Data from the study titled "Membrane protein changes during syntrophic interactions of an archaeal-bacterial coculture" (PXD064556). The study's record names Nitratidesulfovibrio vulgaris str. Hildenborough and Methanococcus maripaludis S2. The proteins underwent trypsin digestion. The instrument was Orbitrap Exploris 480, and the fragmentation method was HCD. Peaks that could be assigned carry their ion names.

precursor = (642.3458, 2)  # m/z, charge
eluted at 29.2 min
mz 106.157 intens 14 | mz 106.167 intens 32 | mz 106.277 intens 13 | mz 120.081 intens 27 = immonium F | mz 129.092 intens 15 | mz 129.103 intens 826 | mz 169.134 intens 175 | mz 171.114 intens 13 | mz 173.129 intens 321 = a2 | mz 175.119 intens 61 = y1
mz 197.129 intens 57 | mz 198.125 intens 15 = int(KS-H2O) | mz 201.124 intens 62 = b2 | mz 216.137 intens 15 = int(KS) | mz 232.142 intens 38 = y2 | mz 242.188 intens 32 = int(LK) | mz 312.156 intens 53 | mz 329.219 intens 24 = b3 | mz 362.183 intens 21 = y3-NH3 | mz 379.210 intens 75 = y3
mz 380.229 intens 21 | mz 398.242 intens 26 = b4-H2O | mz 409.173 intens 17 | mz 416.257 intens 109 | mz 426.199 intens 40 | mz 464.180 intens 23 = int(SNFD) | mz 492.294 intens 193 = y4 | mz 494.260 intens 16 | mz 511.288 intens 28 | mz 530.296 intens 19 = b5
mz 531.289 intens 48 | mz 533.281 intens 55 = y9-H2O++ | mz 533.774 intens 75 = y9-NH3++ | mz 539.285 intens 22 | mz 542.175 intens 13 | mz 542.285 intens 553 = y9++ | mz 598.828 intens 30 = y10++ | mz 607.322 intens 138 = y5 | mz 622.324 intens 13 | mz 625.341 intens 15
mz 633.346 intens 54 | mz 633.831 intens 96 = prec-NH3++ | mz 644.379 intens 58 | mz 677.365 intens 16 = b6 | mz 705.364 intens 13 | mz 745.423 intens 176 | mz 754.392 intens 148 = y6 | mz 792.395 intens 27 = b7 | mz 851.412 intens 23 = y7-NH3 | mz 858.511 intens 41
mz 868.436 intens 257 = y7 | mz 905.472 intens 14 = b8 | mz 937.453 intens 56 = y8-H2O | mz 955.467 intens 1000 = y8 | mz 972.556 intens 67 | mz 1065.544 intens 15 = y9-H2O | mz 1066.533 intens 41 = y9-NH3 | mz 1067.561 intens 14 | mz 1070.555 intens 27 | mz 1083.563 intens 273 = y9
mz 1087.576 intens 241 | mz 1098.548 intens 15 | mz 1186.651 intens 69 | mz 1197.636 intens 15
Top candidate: SLKSNFDIFGR
Assignment confidence: 0.99
PTMs: none; Precursor error: +7.8 ppm; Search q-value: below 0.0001; Source protein: OmpA family protein (DVU_1422, Q72C62); Residues: 121-131; Organism: Nitratidesulfovibrio vulgaris